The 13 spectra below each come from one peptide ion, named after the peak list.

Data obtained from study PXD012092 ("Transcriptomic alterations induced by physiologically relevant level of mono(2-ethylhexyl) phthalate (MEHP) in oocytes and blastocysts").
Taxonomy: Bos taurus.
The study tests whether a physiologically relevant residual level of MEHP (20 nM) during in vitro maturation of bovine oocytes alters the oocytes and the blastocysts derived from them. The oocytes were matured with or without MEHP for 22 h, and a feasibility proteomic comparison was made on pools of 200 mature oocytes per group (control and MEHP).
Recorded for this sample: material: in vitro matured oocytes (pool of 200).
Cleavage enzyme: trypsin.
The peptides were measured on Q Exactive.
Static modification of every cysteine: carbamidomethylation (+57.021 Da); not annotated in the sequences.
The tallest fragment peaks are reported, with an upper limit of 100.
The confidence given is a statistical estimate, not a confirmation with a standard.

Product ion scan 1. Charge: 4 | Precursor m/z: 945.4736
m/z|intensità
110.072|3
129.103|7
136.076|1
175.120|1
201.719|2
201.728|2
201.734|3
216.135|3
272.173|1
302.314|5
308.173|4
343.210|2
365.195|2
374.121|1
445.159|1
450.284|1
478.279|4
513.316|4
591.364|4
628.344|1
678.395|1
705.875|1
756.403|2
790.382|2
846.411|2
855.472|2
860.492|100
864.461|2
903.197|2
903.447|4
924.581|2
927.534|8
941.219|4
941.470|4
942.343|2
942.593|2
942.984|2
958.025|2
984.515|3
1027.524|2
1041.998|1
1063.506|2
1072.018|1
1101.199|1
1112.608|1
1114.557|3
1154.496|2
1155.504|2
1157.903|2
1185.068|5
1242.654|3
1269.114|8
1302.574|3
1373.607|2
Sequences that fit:
* LGHGLLSGEYSKPAPESGDGEQVTEQKEVQDGIAPR, probability 99%
Formula: C161H256N46O59; Monoisotopic mass: 3777.8446 Da; Backbone bonds with an ion: 20 of 35
Fragment matches: 175.120 = y1 | 272.173 = y2 | 343.210 = y3 | 513.316 = y5 | 628.344 = y6 | 756.403 = y7 | 855.472 = y8 | 984.515 = y9 | 1112.608 = y10 | 1072.018 = y20 2+ | 1185.068 = y22 2+ | 790.382 = y22 3+ | 1269.114 = y24 2+ | 846.411 = y24 3+ | 1063.506 = y30 3+ | 1101.199 = y31 3+ | 1157.903 = y33 3+ | 308.173 = b3 | 365.195 = b4 | 478.279 = b5 | 591.364 = b6 | 678.395 = b7 | 864.461 = b9 | 1027.524 = b10 | 1114.557 = b11 | 1242.654 = b12 | 705.875 = b14 2+ | 450.284 = a5 | 941.219 = precursor-NH3 4+ | 110.072 = immonium H | 136.076 = immonium Y | 941.470 = precursor-NH3 4+ isotope

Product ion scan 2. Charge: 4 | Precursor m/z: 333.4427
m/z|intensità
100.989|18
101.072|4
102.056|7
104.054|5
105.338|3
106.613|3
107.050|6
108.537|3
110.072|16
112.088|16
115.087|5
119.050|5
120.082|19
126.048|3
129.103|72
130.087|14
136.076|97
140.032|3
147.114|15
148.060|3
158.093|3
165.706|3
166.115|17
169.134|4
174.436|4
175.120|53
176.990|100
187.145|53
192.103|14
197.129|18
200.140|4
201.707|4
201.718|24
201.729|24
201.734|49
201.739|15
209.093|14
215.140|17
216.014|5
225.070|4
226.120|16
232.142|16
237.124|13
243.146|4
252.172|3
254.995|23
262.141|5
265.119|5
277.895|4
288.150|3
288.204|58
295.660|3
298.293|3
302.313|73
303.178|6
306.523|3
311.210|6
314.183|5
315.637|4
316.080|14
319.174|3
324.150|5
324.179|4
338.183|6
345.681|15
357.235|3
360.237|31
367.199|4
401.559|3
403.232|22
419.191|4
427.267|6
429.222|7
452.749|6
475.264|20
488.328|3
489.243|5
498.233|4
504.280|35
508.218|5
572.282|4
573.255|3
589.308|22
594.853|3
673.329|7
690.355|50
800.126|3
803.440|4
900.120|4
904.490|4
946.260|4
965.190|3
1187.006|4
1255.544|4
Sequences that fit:
* ANKITITNDKGR, probability 99%
Formula: C55H99N19O19; Monoisotopic mass: 1329.7365 Da; Backbone bonds with an ion: 9 of 11
Fragment matches: 175.120 = y1 | 232.142 = y2 | 360.237 = y3 | 475.264 = y4 | 589.308 = y5 | 690.355 = y6 | 345.681 = y6 2+ | 803.440 = y7 | 904.490 = y8 | 452.749 = y8 2+ | 314.183 = b3 | 427.267 = b4 | 572.282 = y5-NH3 | 673.329 = y6-NH3 | 158.093 = a2 | 112.088 = immonium R-NH3

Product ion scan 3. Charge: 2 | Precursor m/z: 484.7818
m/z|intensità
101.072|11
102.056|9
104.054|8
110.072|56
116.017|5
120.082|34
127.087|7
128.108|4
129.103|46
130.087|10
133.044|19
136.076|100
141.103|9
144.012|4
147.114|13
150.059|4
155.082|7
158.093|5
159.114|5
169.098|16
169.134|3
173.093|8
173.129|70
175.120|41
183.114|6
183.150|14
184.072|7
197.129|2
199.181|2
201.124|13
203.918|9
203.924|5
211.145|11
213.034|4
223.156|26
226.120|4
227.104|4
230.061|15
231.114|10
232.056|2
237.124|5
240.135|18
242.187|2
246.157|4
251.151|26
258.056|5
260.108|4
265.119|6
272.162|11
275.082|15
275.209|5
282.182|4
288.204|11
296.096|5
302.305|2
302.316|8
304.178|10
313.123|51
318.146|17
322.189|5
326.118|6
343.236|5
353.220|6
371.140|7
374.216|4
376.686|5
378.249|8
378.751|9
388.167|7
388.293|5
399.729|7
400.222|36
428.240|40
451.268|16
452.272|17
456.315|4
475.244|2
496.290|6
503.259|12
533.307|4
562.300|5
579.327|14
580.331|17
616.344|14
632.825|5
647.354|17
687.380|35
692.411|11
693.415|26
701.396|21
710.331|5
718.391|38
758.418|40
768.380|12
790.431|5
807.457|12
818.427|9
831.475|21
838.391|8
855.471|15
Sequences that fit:
* LPAALEQAR, probability 99%
Formula: C42H73N13O13; Monoisotopic mass: 967.5451 Da; Backbone bonds with an ion: 8 of 8
Fragment matches: 175.120 = y1 | 246.157 = y2 | 374.216 = y3 | 503.259 = y4 | 616.344 = y5 | 687.380 = y6 | 758.418 = y7 | 855.471 = y8 | 428.240 = y8 2+ | 211.145 = b2 | 282.182 = b3 | 353.220 = b4 | 158.093 = y1-NH3 | 183.150 = a2 | 101.072 = immonium Q | 102.056 = immonium E

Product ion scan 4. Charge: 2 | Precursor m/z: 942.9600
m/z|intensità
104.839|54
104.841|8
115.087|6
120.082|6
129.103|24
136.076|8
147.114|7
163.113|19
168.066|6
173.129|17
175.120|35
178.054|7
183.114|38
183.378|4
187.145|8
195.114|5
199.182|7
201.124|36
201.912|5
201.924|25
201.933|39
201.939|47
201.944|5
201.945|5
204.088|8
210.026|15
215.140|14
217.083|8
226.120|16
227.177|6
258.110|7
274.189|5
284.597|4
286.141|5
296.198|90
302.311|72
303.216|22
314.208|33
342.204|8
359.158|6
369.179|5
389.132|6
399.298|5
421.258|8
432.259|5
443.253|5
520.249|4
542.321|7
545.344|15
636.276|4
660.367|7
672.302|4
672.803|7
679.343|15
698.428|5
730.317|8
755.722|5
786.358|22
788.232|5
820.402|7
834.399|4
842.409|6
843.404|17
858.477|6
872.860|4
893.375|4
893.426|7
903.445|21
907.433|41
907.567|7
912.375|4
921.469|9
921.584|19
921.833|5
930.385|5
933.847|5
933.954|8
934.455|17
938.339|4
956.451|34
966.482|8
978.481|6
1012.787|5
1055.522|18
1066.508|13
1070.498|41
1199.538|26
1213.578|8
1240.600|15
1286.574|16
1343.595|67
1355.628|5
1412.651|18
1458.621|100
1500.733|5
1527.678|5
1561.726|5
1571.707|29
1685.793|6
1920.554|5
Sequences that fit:
* VTLLDGSEYSCDLEKR, probability 99%
Formula: C79H129N21O30S; Monoisotopic mass: 1883.8935 Da; Backbone bonds with an ion: 15 of 15
Fragment matches: 175.120 = y1 | 303.216 = y2 | 432.259 = y3 | 545.344 = y4 | 660.367 = y5 | 820.402 = y6 | 907.433 = y7 | 1070.498 = y8 | 1199.538 = y9 | 1286.574 = y10 | 1343.595 = y11 | 672.302 = y11 2+ | 1458.621 = y12 | 1571.707 = y13 | 786.358 = y13 2+ | 893.426 = y15 2+ | 201.124 = b2 | 314.208 = b3 | 542.321 = b5 | 978.481 = b9 | 183.114 = b2-H2O | 296.198 = b3-H2O | 173.129 = a2 | 933.954 = precursor-H2O 2+ | 187.145 = int(TL-CO) | 199.182 = int(LL-CO) | 215.140 = int(TL) | 217.083 = int(SE) | 227.177 = int(LL) | 286.141 = int(LDG) | 342.204 = int(LLD) | 389.132 = int(DGSE) | 443.253 = int(TLLD) | 136.076 = immonium Y | 672.803 = y11 2+ isotope | 934.455 = precursor-H2O 2+ isotope

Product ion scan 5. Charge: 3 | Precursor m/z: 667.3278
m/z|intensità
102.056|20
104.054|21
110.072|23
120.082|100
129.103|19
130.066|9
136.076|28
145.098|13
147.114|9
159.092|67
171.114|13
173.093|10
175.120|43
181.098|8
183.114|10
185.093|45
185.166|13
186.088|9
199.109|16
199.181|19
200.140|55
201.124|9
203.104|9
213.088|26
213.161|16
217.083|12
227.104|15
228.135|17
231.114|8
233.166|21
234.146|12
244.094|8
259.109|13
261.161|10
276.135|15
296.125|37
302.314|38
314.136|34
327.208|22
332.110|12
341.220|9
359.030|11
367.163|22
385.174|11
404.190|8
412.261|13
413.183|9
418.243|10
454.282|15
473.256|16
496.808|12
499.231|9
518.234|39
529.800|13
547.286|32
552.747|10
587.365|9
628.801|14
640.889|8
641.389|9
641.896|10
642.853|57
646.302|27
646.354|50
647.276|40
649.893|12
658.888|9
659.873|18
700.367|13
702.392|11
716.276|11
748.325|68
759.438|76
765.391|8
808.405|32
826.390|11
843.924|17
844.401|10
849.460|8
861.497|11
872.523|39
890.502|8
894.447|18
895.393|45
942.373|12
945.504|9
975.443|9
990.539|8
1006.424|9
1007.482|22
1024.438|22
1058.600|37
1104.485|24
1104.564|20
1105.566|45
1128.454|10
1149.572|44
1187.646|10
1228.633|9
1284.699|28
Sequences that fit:
* DPTASEDPEWILVEKDR, probability 99%
Formula: C87H134N22O32; Monoisotopic mass: 1998.9535 Da; Backbone bonds with an ion: 13 of 16
Fragment matches: 175.120 = y1 | 418.243 = y3 | 547.286 = y4 | 646.354 = y5 | 759.438 = y6 | 872.523 = y7 | 1058.600 = y8 | 529.800 = y8 2+ | 1187.646 = y9 | 1284.699 = y10 | 642.853 = y10 2+ | 700.367 = y11 2+ | 808.405 = y13 2+ | 843.924 = y14 2+ | 894.447 = y15 2+ | 213.088 = b2 | 314.136 = b3 | 385.174 = b4 | 716.276 = b7 | 942.373 = b9 | 1128.454 = b10 | 296.125 = b3-H2O | 367.163 = b4-H2O | 185.093 = a2 | 332.110 = int(SED) | 413.183 = int(PEW) | 102.056 = immonium E | 159.092 = immonium W

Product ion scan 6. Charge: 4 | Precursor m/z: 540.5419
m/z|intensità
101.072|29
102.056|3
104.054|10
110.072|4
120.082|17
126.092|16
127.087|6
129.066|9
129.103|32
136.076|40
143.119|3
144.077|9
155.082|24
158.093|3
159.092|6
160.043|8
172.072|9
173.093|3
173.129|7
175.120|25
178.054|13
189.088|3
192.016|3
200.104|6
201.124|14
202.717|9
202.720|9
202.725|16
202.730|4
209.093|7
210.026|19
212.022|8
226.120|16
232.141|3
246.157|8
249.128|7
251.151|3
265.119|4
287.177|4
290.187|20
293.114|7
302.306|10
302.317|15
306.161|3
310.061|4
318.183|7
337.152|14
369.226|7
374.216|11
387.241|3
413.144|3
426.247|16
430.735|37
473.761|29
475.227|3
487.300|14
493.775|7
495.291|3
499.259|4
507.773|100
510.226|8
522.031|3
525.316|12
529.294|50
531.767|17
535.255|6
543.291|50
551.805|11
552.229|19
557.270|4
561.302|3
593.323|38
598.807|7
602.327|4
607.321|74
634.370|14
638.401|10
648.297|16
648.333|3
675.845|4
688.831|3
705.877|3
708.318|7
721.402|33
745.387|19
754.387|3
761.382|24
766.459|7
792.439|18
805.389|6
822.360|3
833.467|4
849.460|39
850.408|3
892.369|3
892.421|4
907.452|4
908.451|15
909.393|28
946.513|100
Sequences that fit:
* RRHPGAAGGPGAQPGASFLQAR, probability 99%
Formula: C92H147N35O26; Monoisotopic mass: 2158.1256 Da; Backbone bonds with an ion: 12 of 21
Fragment matches: 175.120 = y1 | 246.157 = y2 | 374.216 = y3 | 487.300 = y4 | 634.370 = y5 | 721.402 = y6 | 792.439 = y7 | 849.460 = y8 | 946.513 = y9 | 473.761 = y9 2+ | 430.735 = b9 2+ | 507.773 = b11 2+ | 543.291 = b12 2+ | 607.321 = b13 2+ | 158.093 = y1-NH3 | 499.259 = b11-NH3 2+ | 598.807 = b13-NH3 2+ | 675.845 = b15-NH3 2+ | 754.387 = b17-H2O 2+ | 127.087 = int(PG-CO) | 129.066 = int(GA) | 155.082 = int(PG) | 200.104 = int(AQ) | 226.120 = int(QP) | 101.072 = immonium Q | 110.072 = immonium H | 120.082 = immonium F

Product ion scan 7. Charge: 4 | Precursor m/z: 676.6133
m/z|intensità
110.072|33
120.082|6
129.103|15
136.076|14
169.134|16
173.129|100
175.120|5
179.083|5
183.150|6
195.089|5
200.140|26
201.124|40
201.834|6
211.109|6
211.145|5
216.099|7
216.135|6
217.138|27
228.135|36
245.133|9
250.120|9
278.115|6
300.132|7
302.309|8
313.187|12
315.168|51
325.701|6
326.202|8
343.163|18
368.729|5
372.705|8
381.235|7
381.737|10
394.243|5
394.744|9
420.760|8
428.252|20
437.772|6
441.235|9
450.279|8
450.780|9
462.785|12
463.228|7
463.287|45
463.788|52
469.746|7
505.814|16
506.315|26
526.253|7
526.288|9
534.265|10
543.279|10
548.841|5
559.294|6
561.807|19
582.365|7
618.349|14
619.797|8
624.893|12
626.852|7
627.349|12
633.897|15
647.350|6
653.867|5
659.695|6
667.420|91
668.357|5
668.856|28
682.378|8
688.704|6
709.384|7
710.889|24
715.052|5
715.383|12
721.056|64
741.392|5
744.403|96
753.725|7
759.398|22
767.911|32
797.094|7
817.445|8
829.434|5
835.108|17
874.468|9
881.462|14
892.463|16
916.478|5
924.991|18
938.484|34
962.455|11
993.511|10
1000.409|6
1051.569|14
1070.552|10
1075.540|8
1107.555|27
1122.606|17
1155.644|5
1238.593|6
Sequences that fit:
* SLNLDPSKTNVNGGAIALGHPLAGSGSR, probability 99%
Formula: C114H191N37O39; Monoisotopic mass: 2702.4100 Da; Backbone bonds with an ion: 23 of 27
Fragment matches: 175.120 = y1 | 463.228 = y5 | 534.265 = y6 | 647.350 = y7 | 744.403 = y8 | 372.705 = y8 2+ | 881.462 = y9 | 441.235 = y9 2+ | 938.484 = y10 | 469.746 = y10 2+ | 1051.569 = y11 | 526.288 = y11 2+ | 1122.606 = y12 | 561.807 = y12 2+ | 618.349 = y13 2+ | 653.867 = y14 2+ | 682.378 = y15 2+ | 710.889 = y16 2+ | 767.911 = y17 2+ | 817.445 = y18 2+ | 874.468 = y19 2+ | 924.991 = y20 2+ | 659.695 = y21 3+ | 688.704 = y22 3+ | 721.056 = y23 3+ | 759.398 = y24 3+ | 797.094 = y25 3+ | 835.108 = y26 3+ | 201.124 = b2 | 315.168 = b3 | 428.252 = b4 | 543.279 = b5 | 1070.552 = b10 | 916.478 = y20-NH3 2+ | 526.253 = b5-NH3 | 173.129 = a2 | 183.150 = int(PL-CO) | 195.089 = int(GH) | 200.140 = int(LN-CO) | 211.145 = int(PL) | 216.099 = int(TN) | 216.135 = int(SK) | 228.135 = int(LN) | 300.132 = int(NGGA) | 313.187 = int(PSK) | 343.163 = int(NLD) | 627.349 = int(PSKTNV) | 110.072 = immonium H

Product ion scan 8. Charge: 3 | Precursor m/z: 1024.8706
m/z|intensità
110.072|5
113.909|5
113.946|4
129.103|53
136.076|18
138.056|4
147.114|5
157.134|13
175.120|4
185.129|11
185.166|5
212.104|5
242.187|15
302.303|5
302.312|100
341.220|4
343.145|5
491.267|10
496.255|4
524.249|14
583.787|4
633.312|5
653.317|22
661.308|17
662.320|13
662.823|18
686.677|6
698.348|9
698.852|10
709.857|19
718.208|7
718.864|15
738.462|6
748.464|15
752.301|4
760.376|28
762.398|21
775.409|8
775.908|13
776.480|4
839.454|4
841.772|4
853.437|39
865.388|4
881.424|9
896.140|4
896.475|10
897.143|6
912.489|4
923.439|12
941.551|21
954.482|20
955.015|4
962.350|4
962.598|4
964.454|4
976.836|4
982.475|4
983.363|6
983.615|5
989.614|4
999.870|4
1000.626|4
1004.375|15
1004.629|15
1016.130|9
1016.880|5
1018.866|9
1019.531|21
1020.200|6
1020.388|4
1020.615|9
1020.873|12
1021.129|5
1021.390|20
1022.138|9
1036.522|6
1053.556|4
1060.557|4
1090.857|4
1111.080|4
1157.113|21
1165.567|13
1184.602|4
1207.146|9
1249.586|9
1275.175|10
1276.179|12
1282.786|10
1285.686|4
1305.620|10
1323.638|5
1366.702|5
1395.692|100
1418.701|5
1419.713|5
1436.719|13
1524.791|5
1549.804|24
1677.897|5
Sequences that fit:
* ALSDHHVYLEGTLLKPNMVTPGHACAIK, probability 99%
Formula: C136H218N38O39S2; Monoisotopic mass: 3071.5685 Da; Backbone bonds with an ion: 17 of 27
Fragment matches: 147.114 = y1 | 491.267 = y4 | 853.437 = y8 | 954.482 = y9 | 1053.556 = y10 | 1184.602 = y11 | 1395.692 = y13 | 698.348 = y13 2+ | 762.398 = y14 2+ | 1157.113 = y21 2+ | 1275.175 = y23 2+ | 185.129 = b2 | 524.249 = b5 | 661.308 = b6 | 760.376 = b7 | 923.439 = b8 | 1036.522 = b9 | 1165.567 = b10 | 1323.638 = b12 | 662.320 = b12 2+ | 1436.719 = b13 | 718.864 = b13 2+ | 1549.804 = b14 | 775.409 = b14 2+ | 1677.897 = b15 | 839.454 = b15 2+ | 129.103 = y1-H2O | 242.187 = y2-H2O | 1305.620 = b12-H2O | 653.317 = b12-H2O 2+ | 1418.701 = b13-H2O | 709.857 = b13-H2O 2+ | 157.134 = a2 | 496.255 = a5 | 633.312 = a6 | 1018.866 = precursor-H2O 3+ | 212.104 = int(PN) | 343.145 = int(PNM) | 110.072 = immonium H | 136.076 = immonium Y | 662.823 = b12 2+ isotope | 698.852 = y13 2+ isotope | 775.908 = b14 2+ isotope | 1419.713 = b13-H2O isotope

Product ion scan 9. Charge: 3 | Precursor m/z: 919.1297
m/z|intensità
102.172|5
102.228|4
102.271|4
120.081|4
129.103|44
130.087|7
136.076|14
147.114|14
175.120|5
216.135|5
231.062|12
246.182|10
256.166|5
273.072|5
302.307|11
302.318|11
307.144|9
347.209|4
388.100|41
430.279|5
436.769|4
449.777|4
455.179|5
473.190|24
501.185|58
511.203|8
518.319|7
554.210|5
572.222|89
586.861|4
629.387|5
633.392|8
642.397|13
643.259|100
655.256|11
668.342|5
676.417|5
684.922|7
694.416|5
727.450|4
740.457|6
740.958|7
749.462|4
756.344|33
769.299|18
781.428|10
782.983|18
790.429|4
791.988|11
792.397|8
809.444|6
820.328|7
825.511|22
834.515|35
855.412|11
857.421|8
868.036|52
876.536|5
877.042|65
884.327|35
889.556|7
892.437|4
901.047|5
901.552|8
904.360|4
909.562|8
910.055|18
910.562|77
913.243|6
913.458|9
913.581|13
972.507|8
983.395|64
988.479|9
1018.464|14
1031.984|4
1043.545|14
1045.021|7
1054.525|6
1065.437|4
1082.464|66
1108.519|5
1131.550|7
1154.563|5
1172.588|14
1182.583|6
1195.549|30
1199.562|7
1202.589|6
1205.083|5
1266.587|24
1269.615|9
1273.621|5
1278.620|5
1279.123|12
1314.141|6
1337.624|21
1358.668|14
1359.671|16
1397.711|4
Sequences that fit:
* KAFTGYLGTDQSKWEAYDATYLVK, probability 90%
Formula: C128H187N29O39; Monoisotopic mass: 2754.3541 Da; Backbone bonds with an ion: 17 of 23
Fragment matches: 147.114 = y1 | 246.182 = y2 | 694.416 = y6 | 809.444 = y7 | 972.507 = y8 | 1043.545 = y9 | 1172.588 = y10 | 1358.668 = y11 | 1154.563 = y20 2+ | 1205.083 = y21 2+ | 1278.620 = y22 2+ | 1314.141 = y23 2+ | 347.209 = b3 | 668.342 = b6 | 781.428 = b7 | 1054.525 = b10 | 1182.583 = b11 | 1269.615 = b12 | 1397.711 = b13 | 792.397 = b14 2+ | 892.437 = b16 2+ | 129.103 = y1-H2O | 130.087 = y1-NH3 | 1108.519 = b20-H2O 2+ | 913.458 = precursor-NH3 3+ | 120.081 = immonium F | 136.076 = immonium Y | 1279.123 = y22 2+ isotope | 1359.671 = y11 isotope

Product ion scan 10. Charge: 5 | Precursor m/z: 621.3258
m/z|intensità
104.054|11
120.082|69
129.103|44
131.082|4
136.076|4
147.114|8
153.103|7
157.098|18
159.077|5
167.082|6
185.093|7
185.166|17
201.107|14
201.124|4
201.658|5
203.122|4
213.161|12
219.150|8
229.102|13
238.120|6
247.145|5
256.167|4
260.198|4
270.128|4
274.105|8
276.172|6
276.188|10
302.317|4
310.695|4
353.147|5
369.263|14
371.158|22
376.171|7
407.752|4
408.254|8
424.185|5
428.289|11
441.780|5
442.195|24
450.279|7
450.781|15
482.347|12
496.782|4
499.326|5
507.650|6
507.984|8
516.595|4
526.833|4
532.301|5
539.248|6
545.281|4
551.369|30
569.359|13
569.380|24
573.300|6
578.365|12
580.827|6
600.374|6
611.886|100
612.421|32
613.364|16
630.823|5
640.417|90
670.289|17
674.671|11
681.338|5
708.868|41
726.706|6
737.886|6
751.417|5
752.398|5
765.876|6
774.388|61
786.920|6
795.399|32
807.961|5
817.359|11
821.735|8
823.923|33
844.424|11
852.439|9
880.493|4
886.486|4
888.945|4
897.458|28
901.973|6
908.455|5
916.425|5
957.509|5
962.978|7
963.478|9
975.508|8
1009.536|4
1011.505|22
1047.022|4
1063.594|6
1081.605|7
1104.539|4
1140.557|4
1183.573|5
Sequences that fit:
* RVIISAPSADAPMFVMGVNHEKYNNTLK, probability 99%
Formula: C137H220N38O40S2; Monoisotopic mass: 3101.5790 Da; Backbone bonds with an ion: 19 of 27
Fragment matches: 147.114 = y1 | 260.198 = y2 | 752.398 = y6 | 880.493 = y7 | 1009.536 = y8 | 630.823 = y10 2+ | 708.868 = y12 2+ | 774.388 = y13 2+ | 516.595 = y13 3+ | 823.923 = y14 2+ | 897.458 = y15 2+ | 962.978 = y16 2+ | 1011.505 = y17 2+ | 674.671 = y17 3+ | 1047.022 = y18 2+ | 1104.539 = y19 2+ | 1183.573 = y21 2+ | 821.735 = y22 3+ | 369.263 = b3 | 482.347 = b4 | 569.380 = b5 | 640.417 = b6 | 1081.605 = b11 | 129.103 = y1-H2O | 765.876 = y13-NH3 2+ | 888.945 = y15-NH3 2+ | 551.369 = b5-H2O | 276.188 = b5-H2O 2+ | 496.782 = b10-H2O 2+ | 1063.594 = b11-H2O | 532.301 = b11-H2O 2+ | 580.827 = b12-H2O 2+ | 612.421 = a6 | 131.082 = int(SA-CO) | 157.098 = int(GV) | 159.077 = int(SA) | 167.082 = int(PS-H2O) | 185.093 = int(PS) | 185.166 = int(VI-CO) | 201.107 = int(PM-CO) | 201.124 = int(IS) | 213.161 = int(VI) | 219.150 = int(FV-CO) | 229.102 = int(PM) | 247.145 = int(FV) | 274.105 = int(SAD) | 371.158 = int(PSAD) | 376.171 = int(PMF) | 442.195 = int(PSADA) | 539.248 = int(PSADAP) | 104.054 = immonium M | 120.082 = immonium F | 136.076 = immonium Y | 963.478 = y16 2+ isotope

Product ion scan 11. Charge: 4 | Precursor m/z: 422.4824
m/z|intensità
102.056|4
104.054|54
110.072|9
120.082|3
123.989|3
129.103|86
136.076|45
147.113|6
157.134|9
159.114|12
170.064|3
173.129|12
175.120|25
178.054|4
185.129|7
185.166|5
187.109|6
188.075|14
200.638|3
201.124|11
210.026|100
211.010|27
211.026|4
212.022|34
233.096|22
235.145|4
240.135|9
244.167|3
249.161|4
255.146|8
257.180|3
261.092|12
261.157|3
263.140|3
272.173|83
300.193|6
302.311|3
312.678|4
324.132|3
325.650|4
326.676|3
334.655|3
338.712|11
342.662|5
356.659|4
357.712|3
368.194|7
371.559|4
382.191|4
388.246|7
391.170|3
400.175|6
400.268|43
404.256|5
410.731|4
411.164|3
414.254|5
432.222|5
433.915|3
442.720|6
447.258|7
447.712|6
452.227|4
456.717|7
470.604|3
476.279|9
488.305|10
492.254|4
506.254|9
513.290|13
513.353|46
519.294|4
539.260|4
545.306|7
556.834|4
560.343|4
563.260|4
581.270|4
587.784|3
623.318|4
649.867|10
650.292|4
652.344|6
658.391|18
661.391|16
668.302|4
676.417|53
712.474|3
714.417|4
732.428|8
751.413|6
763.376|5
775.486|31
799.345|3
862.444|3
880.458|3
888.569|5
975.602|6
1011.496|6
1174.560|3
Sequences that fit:
* MEKGEHSIVYLKPR, probability 99%
Formula: C75H123N21O21S; Monoisotopic mass: 1685.8923 Da; Backbone bonds with an ion: 12 of 13
Fragment matches: 175.120 = y1 | 272.173 = y2 | 400.268 = y3 | 200.638 = y3 2+ | 513.353 = y4 | 257.180 = y4 2+ | 676.417 = y5 | 338.712 = y5 2+ | 775.486 = y6 | 388.246 = y6 2+ | 888.569 = y7 | 975.602 = y8 | 488.305 = y8 2+ | 556.834 = y9 2+ | 371.559 = y9 3+ | 649.867 = y11 2+ | 476.279 = y12 3+ | 519.294 = y13 3+ | 261.092 = b2 | 356.659 = b6 2+ | 799.345 = b7 | 400.175 = b7 2+ | 456.717 = b8 2+ | 1011.496 = b9 | 506.254 = b9 2+ | 1174.560 = b10 | 587.784 = b10 2+ | 255.146 = y2-NH3 | 391.170 = b7-H2O 2+ | 447.712 = b8-H2O 2+ | 233.096 = a2 | 173.129 = int(SI-CO) | 201.124 = int(SI) | 235.145 = int(VY-CO) | 263.140 = int(VY) | 300.193 = int(SIV) | 324.132 = int(GEH) | 411.164 = int(GEHS) | 452.227 = int(KGEH) | 102.056 = immonium E | 104.054 = immonium M | 110.072 = immonium H | 136.076 = immonium Y

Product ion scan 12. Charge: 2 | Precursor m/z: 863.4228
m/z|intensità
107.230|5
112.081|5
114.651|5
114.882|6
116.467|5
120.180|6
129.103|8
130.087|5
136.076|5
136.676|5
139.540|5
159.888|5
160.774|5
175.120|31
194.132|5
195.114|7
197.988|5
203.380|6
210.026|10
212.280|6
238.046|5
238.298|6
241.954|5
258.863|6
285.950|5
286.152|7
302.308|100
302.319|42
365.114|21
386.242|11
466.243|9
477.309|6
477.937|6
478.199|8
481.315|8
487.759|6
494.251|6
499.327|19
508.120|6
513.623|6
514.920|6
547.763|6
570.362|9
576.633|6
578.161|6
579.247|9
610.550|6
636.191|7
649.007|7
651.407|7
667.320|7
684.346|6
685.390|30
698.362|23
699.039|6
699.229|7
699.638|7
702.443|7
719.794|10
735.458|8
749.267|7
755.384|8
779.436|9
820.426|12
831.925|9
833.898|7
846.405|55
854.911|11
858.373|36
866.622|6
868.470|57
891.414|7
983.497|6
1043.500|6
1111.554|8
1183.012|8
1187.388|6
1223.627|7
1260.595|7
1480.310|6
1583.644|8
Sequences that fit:
* SNEQRQDIAFAYQR, probability 99%
Formula: C73H112N24O25; Monoisotopic mass: 1724.8230 Da; Backbone bonds with an ion: 8 of 13
Fragment matches: 175.120 = y1 | 466.243 = y3 | 684.346 = y5 | 755.384 = y6 | 868.470 = y7 | 983.497 = y8 | 1111.554 = y9 | 698.362 = y11 2+ | 858.373 = b7 | 1260.595 = b11 | 286.152 = y2-NH3 | 667.320 = y5-NH3 | 547.763 = y9-NH3 2+ | 854.911 = precursor-NH3 2+ | 136.076 = immonium Y

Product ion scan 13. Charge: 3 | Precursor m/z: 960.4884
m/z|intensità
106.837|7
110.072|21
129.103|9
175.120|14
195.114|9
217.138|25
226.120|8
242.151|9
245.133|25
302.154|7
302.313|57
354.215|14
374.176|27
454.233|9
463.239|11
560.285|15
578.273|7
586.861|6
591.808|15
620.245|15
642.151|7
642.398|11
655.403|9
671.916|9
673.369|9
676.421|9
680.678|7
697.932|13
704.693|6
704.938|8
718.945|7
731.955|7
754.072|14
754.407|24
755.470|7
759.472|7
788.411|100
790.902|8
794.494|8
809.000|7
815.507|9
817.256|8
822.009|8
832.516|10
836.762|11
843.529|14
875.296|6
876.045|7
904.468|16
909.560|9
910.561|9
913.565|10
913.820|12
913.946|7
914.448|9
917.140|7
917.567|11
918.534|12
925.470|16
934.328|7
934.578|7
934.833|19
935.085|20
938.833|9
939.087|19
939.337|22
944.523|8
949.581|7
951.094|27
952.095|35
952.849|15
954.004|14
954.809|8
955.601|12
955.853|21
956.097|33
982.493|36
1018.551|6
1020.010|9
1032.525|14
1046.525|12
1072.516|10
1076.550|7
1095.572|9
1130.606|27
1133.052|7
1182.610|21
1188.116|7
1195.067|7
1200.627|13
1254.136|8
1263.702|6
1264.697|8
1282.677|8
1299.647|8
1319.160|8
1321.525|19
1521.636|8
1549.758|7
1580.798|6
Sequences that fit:
* MLEMDPQKVNINGGAVSLGHPIGMSGAR, probability 99%
Formula: C121H203N37O38S3; Monoisotopic mass: 2878.4252 Da; Backbone bonds with an ion: 14 of 27
Fragment matches: 175.120 = y1 | 578.273 = y6 | 788.411 = y8 | 925.470 = y9 | 463.239 = y9 2+ | 982.493 = y10 | 1095.572 = y11 | 1182.610 = y12 | 591.808 = y12 2+ | 1580.798 = y17 | 790.902 = y17 2+ | 904.468 = y19 2+ | 954.004 = y20 2+ | 1130.606 = y23 2+ | 1188.116 = y24 2+ | 245.133 = b2 | 374.176 = b3 | 620.245 = b5 | 1072.516 = b9 | 1299.647 = b11 | 1046.525 = b20 2+ | 454.233 = y9-H2O 2+ | 217.138 = a2 | 954.809 = precursor-NH3 3+ | 302.154 = int(IGM) | 354.215 = int(PQK) | 110.072 = immonium H